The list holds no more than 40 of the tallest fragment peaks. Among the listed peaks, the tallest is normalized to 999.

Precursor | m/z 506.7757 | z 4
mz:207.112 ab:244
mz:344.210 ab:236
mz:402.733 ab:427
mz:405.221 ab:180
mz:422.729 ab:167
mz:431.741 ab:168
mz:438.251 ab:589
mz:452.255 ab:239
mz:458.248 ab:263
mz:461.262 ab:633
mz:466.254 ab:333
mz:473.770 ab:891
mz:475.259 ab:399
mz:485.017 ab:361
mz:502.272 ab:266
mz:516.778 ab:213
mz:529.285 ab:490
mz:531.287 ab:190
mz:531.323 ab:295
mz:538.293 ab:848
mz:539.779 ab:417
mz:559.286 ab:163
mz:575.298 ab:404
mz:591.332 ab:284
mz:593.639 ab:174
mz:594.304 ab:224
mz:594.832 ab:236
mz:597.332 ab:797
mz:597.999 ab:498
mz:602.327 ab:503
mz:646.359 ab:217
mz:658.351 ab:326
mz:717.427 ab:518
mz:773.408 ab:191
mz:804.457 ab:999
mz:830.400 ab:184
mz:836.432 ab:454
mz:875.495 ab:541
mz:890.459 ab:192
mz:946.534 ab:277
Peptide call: SFKRTSELEAASSVREVK, probability 99%
PTMs: none
Elemental formula: C86H146N26O30
Calculated monoisotopic mass: 2023.0698 Da
Precursor error: +1.9 ppm
Bonds covered: 10 of 17
Source protein: Titin (Ttn, A2ASS6)
Species: Mus musculus
Neutral mass: 2023.074 Da
Fragment ions: 804.457 [y7] | 473.770 [y9++] | 538.293 [y10++] | 597.332 [y16+++] | 438.251 [y8++] | 875.495 [y8] | 717.427 [y6] | 529.285 [y10-H2O++] | 836.432 [b7] | 402.733 [y7++] | 539.779 [b9++] | 575.298 [b10++] | 475.259 [b8++] | 485.017 [y17++++] | 466.254 [b8-H2O++] | 531.323 [y4] | 946.534 [y9] | 502.272 [prec-H2O++++] | 207.112 [a2] | 594.832 [y11++] | 646.359 [y17+++] | 593.639 [b16+++]

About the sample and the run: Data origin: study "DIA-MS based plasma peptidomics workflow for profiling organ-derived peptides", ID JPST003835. Organism of origin: Mus musculus. Sample conditions: material: muscle; extract: endogenous peptide extract. The experiment did not involve protease digestion of the sample. Mass spectrometer used: timsTOF HT.